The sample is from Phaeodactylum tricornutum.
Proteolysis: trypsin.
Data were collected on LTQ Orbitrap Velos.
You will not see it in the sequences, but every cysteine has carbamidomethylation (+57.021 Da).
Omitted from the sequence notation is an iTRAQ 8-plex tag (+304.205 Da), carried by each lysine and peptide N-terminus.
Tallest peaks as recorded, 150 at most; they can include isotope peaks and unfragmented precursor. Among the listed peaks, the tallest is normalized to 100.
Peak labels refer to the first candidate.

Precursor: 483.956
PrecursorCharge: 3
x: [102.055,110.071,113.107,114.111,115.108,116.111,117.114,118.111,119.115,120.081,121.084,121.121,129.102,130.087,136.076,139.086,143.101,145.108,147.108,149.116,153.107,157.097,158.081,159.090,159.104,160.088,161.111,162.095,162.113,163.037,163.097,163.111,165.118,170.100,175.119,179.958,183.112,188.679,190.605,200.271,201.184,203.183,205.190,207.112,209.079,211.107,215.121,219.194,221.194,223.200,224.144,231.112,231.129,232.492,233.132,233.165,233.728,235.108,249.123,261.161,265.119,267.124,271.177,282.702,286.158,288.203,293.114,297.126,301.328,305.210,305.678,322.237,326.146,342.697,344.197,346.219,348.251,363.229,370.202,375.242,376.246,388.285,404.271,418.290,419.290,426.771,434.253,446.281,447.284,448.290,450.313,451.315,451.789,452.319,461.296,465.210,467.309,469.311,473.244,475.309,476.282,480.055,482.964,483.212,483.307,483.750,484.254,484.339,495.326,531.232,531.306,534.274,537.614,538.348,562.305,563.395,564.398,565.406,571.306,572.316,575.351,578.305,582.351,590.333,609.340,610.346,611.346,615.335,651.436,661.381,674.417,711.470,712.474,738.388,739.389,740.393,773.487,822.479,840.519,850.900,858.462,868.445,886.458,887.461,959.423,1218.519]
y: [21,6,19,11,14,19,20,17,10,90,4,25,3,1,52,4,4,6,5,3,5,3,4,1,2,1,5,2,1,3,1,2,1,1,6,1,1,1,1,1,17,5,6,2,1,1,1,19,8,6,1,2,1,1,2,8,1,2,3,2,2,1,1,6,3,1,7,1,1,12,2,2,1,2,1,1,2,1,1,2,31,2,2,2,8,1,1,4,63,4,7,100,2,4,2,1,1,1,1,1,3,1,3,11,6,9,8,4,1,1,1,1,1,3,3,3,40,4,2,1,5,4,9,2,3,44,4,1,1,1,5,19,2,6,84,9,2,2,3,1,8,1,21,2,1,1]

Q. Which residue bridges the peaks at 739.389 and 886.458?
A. A difference of 147.069 is observed; it matches phenylalanine (F), residue mass 147.068.

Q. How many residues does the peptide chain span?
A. The peptide has 7 residues.

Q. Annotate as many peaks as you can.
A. 451.315 y1, 739.389 b4, 447.284 b2, 136.076 imm Y, 610.346 b3, 564.398 y2, 376.246 b1, 121.121 reporter, 886.458 b5, 102.055 imm E, 117.114 reporter, 711.470 y3, 116.111 reporter, 113.107 reporter, 118.111 reporter, 115.108 reporter, 305.210 intact tag, 114.111 reporter, 119.115 reporter, 740.393 b4 13C, 582.351 a3, 419.290 a2, 858.462 a5, 282.702 y2++, 452.319 y1 13C, 565.406 y2 13C, 611.346 b3 13C, 448.290 b2 13C, 840.519 y4, 207.112 internal AY-CO, 887.461 b5 13C, 348.251 a1, 712.474 y3 13C, 235.108 internal AY, 868.445 b5-H2O

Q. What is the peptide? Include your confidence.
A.
#1 AAYEFLK: 99%

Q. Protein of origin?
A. Dienelactone hydrolase domain-containing protein (PTTT1_LOCUS6257, A0A8J9TEI9), residues 21 to 27.

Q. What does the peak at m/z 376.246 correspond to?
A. That's b1 at m/z 376.246, in other words the first residue (A), charge 1+.

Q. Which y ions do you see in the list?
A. y1, y2, y3 and y4.

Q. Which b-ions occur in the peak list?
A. b1, b2, b3, b4 and b5.